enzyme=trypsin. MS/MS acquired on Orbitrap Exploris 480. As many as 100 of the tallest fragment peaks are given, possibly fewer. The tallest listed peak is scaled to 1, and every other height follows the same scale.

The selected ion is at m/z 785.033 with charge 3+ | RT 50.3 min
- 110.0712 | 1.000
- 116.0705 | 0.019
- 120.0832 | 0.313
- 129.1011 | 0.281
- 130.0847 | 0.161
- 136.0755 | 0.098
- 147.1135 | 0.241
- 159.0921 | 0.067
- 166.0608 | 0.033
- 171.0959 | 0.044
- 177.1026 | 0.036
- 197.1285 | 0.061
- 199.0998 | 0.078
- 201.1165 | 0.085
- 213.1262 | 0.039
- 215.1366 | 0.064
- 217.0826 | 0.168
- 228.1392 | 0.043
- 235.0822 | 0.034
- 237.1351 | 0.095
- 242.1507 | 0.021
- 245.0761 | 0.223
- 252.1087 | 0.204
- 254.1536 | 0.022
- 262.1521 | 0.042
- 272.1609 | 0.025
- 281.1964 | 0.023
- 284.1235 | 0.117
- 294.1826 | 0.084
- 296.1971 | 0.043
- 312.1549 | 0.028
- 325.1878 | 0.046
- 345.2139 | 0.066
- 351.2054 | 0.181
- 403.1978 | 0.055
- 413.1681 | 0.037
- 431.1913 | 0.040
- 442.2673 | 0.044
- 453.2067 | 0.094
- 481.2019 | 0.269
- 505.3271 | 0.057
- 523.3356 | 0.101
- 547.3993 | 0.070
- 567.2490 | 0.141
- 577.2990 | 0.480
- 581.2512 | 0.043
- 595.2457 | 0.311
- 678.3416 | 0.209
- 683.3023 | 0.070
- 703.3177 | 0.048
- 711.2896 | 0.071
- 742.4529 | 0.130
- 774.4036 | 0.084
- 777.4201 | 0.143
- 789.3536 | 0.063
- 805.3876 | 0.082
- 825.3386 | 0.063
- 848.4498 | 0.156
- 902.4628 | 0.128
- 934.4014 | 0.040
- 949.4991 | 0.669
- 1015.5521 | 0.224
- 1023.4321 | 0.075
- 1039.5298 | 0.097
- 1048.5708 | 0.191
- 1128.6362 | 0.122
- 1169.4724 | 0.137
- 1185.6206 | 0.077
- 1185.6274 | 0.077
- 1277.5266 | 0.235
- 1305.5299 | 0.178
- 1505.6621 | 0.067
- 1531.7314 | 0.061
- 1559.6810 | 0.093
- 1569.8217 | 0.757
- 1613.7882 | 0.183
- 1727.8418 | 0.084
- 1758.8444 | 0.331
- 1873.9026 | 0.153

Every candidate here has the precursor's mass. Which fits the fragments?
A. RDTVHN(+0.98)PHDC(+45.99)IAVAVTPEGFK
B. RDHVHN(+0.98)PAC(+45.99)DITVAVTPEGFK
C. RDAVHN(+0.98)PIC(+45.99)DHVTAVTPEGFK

Best fit: C
Matched b and y ions per candidate: 9 for A, 11 for B and 13 for C.

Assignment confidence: 85%
Marked peaks: immonium H 110.0712, immonium F 120.0832, y1-H2O 129.1011, y1-NH3 130.0847, y1 147.1135, VH internal 237.1351, VTA internal 272.1609, PEG internal 284.1235, y2 294.1826, y3 351.2054, PEGF internal 431.1913, DHVT internal 453.2067, y5 577.2990, y6 678.3416, y7 777.4201, y8 848.4498, y9 949.4991, y10 1048.5708, y11 1185.6274, b11 1305.5299, b13 1505.6621, b14-NH3 1559.6810, b17 1873.9026